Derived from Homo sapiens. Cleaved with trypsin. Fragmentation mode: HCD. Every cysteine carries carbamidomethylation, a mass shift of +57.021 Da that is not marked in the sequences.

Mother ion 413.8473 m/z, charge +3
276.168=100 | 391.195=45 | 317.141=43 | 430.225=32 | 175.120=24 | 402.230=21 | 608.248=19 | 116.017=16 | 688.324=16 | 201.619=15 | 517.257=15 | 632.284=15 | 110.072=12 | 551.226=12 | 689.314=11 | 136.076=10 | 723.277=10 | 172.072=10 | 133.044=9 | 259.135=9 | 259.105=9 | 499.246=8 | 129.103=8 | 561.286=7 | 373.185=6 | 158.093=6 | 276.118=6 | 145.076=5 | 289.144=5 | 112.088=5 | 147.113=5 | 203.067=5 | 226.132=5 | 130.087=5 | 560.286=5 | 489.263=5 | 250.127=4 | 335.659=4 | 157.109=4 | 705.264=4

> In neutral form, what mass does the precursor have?
The neutral mass is 1238.520 Da, from (m/z − 1.00728) × 3.

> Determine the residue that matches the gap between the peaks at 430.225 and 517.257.
Taking the difference yields 87.032, in agreement with serine (S), residue mass 87.032.

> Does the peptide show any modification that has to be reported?
Modifications to report: none.

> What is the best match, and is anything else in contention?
{"RCLSDGCDTR": "99%"}

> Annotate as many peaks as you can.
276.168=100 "y2" | 391.195=45 "y3" | 317.141=43 "b2" | 430.225=32 "b3" | 175.120=24 "y1" | 402.230=21 "a3" | 608.248=19 "y5" | 116.017=16 "unassigned" | 688.324=16 "unassigned" | 201.619=15 "unassigned" | 517.257=15 "b4" | 632.284=15 "b5" | 110.072=12 "unassigned" | 551.226=12 "y4" | 689.314=11 "b6" | 136.076=10 "unassigned" | 723.277=10 "y6" | 172.072=10 "unassigned" | 133.044=9 "imm(C(cam))" | 259.135=9 "b4(2+)" | 259.105=9 "unassigned" | 499.246=8 "b4-H2O" | 129.103=8 "unassigned" | 561.286=7 "unassigned" | 373.185=6 "y3-H2O" | 158.093=6 "y1-NH3" | 276.118=6 "y4(2+)" | 145.076=5 "unassigned" | 289.144=5 "a2" | 112.088=5 "imm(R-NH3)" | 147.113=5 "unassigned" | 203.067=5 "SD internal" | 226.132=5 "unassigned" | 130.087=5 "unassigned" | 560.286=5 "unassigned" | 489.263=5 "a4" | 250.127=4 "b4-H2O(2+)" | 335.659=4 "unassigned" | 157.109=4 "y1-H2O" | 705.264=4 "y6-H2O"

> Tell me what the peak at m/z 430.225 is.
At m/z 430.225: b3, corresponding to the first 3 residues (RCL), charge 1+.

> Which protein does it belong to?
Zinc finger ZZ-type and EF-hand domain-containing protein 1 (ZZEF1, O43149), residues 363 to 372.

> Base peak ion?
The m/z 276.168 peak is y2, meaning the last 2 residues (TR), charge 1+.